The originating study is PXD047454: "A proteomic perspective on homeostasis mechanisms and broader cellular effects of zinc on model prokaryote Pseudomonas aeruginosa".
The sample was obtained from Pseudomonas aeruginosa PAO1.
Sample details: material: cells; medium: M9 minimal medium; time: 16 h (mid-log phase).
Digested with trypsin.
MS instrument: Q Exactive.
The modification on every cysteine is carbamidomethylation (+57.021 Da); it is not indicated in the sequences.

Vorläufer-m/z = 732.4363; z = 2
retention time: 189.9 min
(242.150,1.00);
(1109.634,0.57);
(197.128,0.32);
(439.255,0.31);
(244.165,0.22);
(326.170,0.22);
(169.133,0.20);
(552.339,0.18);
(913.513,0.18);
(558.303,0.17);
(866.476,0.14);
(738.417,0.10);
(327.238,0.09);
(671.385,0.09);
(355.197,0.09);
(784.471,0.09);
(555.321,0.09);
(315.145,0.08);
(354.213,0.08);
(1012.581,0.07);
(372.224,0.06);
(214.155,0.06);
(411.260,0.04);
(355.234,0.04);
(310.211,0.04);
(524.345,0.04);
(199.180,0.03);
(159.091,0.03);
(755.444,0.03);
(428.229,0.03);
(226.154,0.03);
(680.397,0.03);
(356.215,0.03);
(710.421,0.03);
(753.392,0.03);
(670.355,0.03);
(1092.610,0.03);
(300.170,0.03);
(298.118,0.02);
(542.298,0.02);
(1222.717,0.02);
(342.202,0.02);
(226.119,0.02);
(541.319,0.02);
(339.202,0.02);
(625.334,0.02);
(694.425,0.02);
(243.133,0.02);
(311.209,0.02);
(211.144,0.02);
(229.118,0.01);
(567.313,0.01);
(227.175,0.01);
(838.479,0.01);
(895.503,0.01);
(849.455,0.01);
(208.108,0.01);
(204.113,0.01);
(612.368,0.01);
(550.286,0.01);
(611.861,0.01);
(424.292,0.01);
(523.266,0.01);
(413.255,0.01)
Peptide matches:
  GALLPVELIWQPK (99%)
Precursor mass error: +2.2 ppm | Explained intensity: 90% | Bond coverage: 9 of 12 | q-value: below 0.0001 | Stretches of unproven order: G1-L3, P12-K13
Ions assigned: [(244.165, "y2"), (372.224, "y3"), (558.303, "y4"), (671.385, "y5"), (784.471, "y6"), (913.513, "y7"), (1012.581, "y8"), (1109.634, "y9"), (555.321, "y9++"), (1222.717, "y10"), (611.861, "y10++"), (242.150, "b3"), (355.234, "b4"), (680.397, "b7"), (226.154, "y2-H2O"), (354.213, "y3-H2O"), (355.197, "y3-NH3"), (895.503, "y7-H2O"), (1092.610, "y9-NH3"), (214.155, "a3"), (327.238, "a4"), (169.133, "internal-PV-CO"), (197.128, "internal-PV"), (199.180, "internal-LL-CO"), (211.144, "internal-LP"), (226.119, "internal-QP"), (227.175, "internal-LL"), (229.118, "internal-VE"), (243.133, "internal-EL"), (300.170, "internal-IW"), (310.211, "internal-LPV"), (315.145, "internal-WQ"), (326.170, "internal-PVE"), (342.202, "internal-VEL"), (356.215, "internal-ELI"), (413.255, "internal-LIW"), (428.229, "internal-IWQ"), (439.255, "internal-LPVE"), (542.298, "internal-ELIW"), (552.339, "internal-PVELI"), (738.417, "internal-PVELIW"), (159.091, "imm W"), (612.368, "y10++ M+1")]